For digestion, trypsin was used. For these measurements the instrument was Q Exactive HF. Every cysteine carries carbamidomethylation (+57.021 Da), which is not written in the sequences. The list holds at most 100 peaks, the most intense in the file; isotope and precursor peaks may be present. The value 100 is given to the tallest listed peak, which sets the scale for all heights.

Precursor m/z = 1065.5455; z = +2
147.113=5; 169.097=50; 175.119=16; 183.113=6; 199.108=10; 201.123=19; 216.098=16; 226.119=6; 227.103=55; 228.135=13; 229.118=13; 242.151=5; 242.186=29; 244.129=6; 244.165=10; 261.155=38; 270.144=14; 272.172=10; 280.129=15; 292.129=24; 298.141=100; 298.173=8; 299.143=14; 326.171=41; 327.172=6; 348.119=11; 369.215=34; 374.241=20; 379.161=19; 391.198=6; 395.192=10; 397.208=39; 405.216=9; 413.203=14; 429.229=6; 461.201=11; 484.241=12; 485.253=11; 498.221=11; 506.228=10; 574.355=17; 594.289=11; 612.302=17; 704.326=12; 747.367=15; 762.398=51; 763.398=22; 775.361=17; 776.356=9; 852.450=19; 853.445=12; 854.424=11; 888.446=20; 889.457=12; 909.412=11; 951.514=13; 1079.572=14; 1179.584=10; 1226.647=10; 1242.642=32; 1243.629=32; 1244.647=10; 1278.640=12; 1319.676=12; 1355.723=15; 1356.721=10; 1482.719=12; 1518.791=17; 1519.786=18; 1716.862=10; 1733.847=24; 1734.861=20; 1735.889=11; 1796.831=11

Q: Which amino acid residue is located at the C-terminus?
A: N = asparagine.

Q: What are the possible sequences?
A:
#1 APEVSQYIYQVYDSILKN: 99%

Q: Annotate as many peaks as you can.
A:
261.155,y2 +KN
374.241,y3 +L
574.355,y5 +SI
852.450,y7 +YD
951.514,y8 +V
1079.572,y9 +Q
1242.642,y10 +Y
1355.723,y11 +I
1518.791,y12 +Y
169.097,b2 +AP
298.141,b3 +E
397.208,b4 +V
484.241,b5 +S
612.302,b6 +Q
775.361,b7 +Y
888.446,b8 +I
1179.584,b10 +YQ
1278.640,b11 +V
244.129,y2-NH3
1716.862,y14-NH3
280.129,b3-H2O
594.289,b6-H2O
270.144,a3
369.215,a4
747.367,a7
183.113,internal-SI-H2O
199.108,internal-PE-CO
201.123,internal-SI
216.098,internal-SQ
227.103,internal-PE
228.135,internal-QV
229.118,internal-EV
242.186,internal-LK
292.129,internal-QY
326.171,internal-PEV
379.161,internal-SQY
391.198,internal-YQV
405.216,internal-QYI
413.203,internal-PEVS
506.228,internal-QVYD
704.326,internal-PEVSQY
299.143,b3 isotope
327.172,internal-PEV isotope
889.457,b8 isotope
1356.721,y11 isotope
1519.786,y12 isotope

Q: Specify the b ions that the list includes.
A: b2, b3, b4, b5, b6, b7, b8, b10 and b11.